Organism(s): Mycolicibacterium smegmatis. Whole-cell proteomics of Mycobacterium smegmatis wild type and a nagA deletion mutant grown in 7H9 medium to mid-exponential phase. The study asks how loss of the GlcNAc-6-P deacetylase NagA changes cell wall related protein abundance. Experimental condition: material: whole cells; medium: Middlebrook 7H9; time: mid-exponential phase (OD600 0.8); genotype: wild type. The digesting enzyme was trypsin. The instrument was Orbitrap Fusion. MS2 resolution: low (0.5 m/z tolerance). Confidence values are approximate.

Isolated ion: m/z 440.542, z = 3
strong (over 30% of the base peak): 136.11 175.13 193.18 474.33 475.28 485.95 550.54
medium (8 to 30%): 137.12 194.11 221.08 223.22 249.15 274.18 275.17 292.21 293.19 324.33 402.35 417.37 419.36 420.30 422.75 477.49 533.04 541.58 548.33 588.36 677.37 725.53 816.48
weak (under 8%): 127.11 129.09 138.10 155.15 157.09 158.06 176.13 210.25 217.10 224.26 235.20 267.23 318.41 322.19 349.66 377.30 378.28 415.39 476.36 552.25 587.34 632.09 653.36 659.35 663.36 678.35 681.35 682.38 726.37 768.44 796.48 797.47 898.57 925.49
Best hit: GYEHREEPFR - very high
Modified residues: none | Elemental formula: C58H82N18O18 | Theoretical neutral mass: 1318.6054 Da | Explained intensity: 54% | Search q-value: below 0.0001 | Protein: Orotate phosphoribosyltransferase (pyrE, I7GB03) | Location: 22-31 | Organism: Mycolicibacterium smegmatis | Precursor neutral mass: 1318.604 Da | Residues the ladder does not order: G1-Y2, P8-F9
Explained peaks: 136.11 imm Y; 175.13 y1+; 193.18 a2+; 210.25 y3++; 221.08 b2+; 324.33 y7+++; 402.35 y3-NH3+; 417.37 y6++; 419.36 y3+; 420.30 y3+ iso1; 485.95 y7++; 548.33 y4+; 550.54 y8++; 659.35 y5-H2O+; 677.37 y5+; 678.35 y5+ iso1; 816.48 y6-NH3+